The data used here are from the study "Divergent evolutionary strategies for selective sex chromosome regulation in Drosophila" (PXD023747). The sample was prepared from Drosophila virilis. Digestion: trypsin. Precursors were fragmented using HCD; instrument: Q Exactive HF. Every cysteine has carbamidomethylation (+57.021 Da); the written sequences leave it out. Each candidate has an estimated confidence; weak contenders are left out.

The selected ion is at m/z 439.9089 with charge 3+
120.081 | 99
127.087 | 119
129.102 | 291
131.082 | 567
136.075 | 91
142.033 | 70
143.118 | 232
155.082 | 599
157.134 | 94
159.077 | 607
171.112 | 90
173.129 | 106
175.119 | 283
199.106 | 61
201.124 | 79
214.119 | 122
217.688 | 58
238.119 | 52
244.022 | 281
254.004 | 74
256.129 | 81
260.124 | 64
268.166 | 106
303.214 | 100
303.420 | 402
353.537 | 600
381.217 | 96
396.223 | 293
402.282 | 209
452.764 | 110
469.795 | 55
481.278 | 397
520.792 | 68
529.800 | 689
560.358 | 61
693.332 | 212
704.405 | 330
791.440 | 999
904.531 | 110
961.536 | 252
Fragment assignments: 175.119 = y(1) +R | 303.214 = y(2) +K | 402.282 = y(3) +V | 560.358 = y(5) +SA | 704.405 = y(7) +GS | 791.440 = y(8) +S | 396.223 = y(8)^2 | 904.531 = y(9) +I | 452.764 = y(9)^2 | 961.536 = y(10) +G | 481.278 = y(10)^2 | 529.800 = y(11)^2 +P | 353.537 = y(11)^3 | 159.077 = b(2) +SA | 260.124 = b(3) +T | 520.792 = y(11)-H2O^2 | 131.082 = a(2) | 127.087 = int PG-CO | 143.118 = int GI-CO | 155.082 = int PG | 171.112 = int GI | 173.129 = int IS-CO | 199.106 = int TP | 201.124 = int IS | 238.119 = int TPG-H2O | 256.129 = int TPG | 268.166 = int PGI
Possible sequences:
  SATPGISGSSAVKR, confident, 99%
Mods: none
Molecular formula: C54H96N18O20
Monoisotopic mass: 1316.7048 Da
Precursor error: +0.0 ppm
Cleavages seen: 10 of 13
From protein: Uncharacterized protein, isoform B (Dvir\GJ21743, A0A0Q9WE91)
Residues the ladder does not order: S1-A2, G8-S9, S10-A11